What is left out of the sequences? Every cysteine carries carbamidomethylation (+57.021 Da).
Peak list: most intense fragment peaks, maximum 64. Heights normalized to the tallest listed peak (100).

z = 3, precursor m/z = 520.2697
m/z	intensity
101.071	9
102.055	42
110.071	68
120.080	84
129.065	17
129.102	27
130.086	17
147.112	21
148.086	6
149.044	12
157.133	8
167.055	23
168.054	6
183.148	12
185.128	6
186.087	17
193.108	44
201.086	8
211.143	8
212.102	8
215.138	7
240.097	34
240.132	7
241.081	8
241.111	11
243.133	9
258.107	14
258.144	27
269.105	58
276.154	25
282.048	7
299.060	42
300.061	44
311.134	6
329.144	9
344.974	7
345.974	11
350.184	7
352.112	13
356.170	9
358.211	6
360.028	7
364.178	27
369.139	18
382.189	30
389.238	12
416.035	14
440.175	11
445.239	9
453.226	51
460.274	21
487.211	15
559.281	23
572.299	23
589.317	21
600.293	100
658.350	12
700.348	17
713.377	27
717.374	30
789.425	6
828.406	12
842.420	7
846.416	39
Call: HMIAFIEQEAIEK
How sure: firm, 99%
Modified residues: none; Mass error: +0.7 ppm; Cleavages seen: 11 of 12; Protein match: V-type proton ATPase subunit E (bma-vha-8, A0A1U7F175); Organism: Brugia malayi; Neutral mass: 1557.787 Da; Stretches of unproven order: H1-M2
Annotated peaks: {"600.293": "b5", "120.080": "F immonium", "110.071": "H immonium", "269.105": "b2", "453.226": "b4", "102.055": "E immonium", "846.416": "y7", "240.097": "int(EQ-H2O)", "382.189": "b3", "717.374": "y6", "258.144": "y2-H2O", "364.178": "b3-H2O", "713.377": "b6", "129.102": "y1-H2O", "276.154": "y2", "572.299": "a5", "589.317": "y5", "147.112": "y1", "460.274": "y4", "130.086": "y1-NH3", "700.348": "y6-NH3", "258.107": "int(EQ)", "828.406": "y7-H2O", "389.238": "y3", "241.111": "a2", "101.071": "Q immonium", "329.144": "int(QEA)", "243.133": "int(IE)", "157.133": "int(IA-CO)", "201.086": "int(EA)", "350.184": "y6-H2O++", "842.420": "b7", "215.138": "int(IE-CO)", "311.134": "int(QEA-H2O)", "185.128": "int(IA)"}

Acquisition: Taxonomy: Brugia malayi. The sample: material: whole worms; time: adult male; treatment: PNGase F deglycosylation in 18O water; extract: total tryptic peptides (no enrichment). Proteins were digested with trypsin. The data come from Q Exactive.